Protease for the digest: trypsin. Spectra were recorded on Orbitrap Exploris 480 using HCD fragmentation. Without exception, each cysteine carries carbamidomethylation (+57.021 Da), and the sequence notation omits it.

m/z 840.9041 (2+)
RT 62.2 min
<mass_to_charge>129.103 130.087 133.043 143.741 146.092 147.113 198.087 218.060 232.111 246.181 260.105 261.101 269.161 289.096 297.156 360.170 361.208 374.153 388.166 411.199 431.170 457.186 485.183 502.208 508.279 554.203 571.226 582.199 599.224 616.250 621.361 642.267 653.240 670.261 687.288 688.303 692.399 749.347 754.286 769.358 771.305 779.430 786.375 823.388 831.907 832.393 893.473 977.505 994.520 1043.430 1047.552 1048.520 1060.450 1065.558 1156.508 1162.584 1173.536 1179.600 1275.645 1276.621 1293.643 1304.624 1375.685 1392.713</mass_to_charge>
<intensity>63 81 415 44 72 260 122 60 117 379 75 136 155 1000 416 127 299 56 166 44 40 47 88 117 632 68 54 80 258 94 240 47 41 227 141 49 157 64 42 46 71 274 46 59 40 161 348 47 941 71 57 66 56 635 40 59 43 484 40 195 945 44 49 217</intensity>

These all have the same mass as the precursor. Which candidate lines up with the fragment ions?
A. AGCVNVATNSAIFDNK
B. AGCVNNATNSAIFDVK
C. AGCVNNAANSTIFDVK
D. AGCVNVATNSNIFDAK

Option B.

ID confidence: 99%
Marked peaks: 129.103 [y1-18] | 130.087 [y1-17] | 133.043 [immonium C(cam)] | 147.113 [y1] | 218.060 [internal GC] | 232.111 [internal CV-28] | 246.181 [y2] | 260.105 [internal CV] | 261.101 [a3] | 289.096 [b3] | 360.170 [a4] | 361.208 [y3] | 388.166 [b4] | 431.170 [internal GCVN] | 485.183 [b5-17] | 502.208 [b5] | 508.279 [y4] | 599.224 [b6-17] | 616.250 [b6] | 621.361 [y5] | 670.261 [b7-17] | 687.288 [b7] | 692.399 [y6] | 771.305 [b8-17] | 779.430 [y7] | 831.907 [p-18^2] | 832.393 [p-17^2] | 893.473 [y8] | 994.520 [y9] | 1043.430 [b11-17] | 1047.552 [y10-18] | 1060.450 [b11] | 1065.558 [y10] | 1156.508 [b12-17] | 1162.584 [y11-17] | 1173.536 [b12] | 1179.600 [y11] | 1275.645 [y12-18] | 1276.621 [y12-17] | 1293.643 [y12] | 1375.685 [y13-17] | 1392.713 [y13]